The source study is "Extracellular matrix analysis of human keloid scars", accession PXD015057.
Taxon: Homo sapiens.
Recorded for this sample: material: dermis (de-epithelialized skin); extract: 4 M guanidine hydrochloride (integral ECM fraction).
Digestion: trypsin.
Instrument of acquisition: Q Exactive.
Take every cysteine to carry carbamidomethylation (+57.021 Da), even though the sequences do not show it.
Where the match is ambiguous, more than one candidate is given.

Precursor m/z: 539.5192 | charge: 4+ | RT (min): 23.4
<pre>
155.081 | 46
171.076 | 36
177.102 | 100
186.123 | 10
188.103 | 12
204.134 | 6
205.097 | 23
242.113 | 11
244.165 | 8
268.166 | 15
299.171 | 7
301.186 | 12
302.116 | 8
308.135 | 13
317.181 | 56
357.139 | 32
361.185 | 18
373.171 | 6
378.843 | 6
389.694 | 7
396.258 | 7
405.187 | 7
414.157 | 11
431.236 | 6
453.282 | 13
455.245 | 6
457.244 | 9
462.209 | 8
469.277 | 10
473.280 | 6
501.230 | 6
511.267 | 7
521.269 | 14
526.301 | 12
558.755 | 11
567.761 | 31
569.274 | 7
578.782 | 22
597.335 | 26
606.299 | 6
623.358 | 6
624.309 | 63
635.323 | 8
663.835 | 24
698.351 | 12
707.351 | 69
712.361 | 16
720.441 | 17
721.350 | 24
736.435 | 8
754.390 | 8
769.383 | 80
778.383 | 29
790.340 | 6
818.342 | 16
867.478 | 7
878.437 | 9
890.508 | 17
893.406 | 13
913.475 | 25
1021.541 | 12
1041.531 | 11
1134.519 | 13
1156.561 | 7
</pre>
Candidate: GPLGKP[Oxidation]GLPGMP[Oxidation]GADGPP[Oxidation]GHP[Oxidation]GK, uncertain or GPLGKPGLP[Oxidation]GMP[Oxidation]GADGPP[Oxidation]GHP[Oxidation]GK, outside chance
The doubt is over which residue is modified.
Precursor neutral mass: 2154.048 Da
Peak labels (first sequence): {"b(2)": 155.081, "y(2)-H2O": 186.123, "y(2)": 204.134, "int(P[Oxidation]GA)": 242.113, "b(3)": 268.166, "y(3)-H2O": 299.171, "int(GMP[Oxidation])": 302.116, "int(P[Oxidation]GH)": 308.135, "y(3)": 317.181, "int(P[Oxidation]GAD)": 357.139, "y(7)²⁺": 361.185, "y(12)³⁺": 378.843, "y(8)²⁺": 389.694, "int(PLGK)": 396.258, "int(PP[Oxidation]GH)": 405.187, "b(5)": 453.282, "y(12)-H2O²⁺": 558.755, "y(12)²⁺": 567.761, "int(P[Oxidation]GLPGM)": 569.274, "y(6)": 624.309, "b(8)": 736.435, "y(8)": 778.383, "b(10)": 890.508, "y(9)": 893.406, "b(11)": 1021.541, "y(12)": 1134.519}